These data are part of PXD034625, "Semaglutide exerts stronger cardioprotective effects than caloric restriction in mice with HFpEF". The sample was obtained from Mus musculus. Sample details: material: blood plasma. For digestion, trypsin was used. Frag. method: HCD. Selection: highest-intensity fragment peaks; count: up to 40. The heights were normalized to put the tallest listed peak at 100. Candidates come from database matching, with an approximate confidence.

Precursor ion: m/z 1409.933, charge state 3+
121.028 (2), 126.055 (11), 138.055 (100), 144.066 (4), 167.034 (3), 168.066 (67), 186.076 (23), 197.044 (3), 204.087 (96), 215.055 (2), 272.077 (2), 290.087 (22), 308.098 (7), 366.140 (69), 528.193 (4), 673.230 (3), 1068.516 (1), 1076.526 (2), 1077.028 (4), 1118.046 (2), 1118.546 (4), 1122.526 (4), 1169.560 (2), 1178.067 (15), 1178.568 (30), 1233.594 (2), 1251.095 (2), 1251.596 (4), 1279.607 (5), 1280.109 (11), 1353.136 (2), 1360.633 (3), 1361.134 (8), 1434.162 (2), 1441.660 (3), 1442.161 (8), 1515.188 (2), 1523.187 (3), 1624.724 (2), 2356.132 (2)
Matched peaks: nothing assigned
First choice: no peptide assigned
Observed mass: 4226.777 Da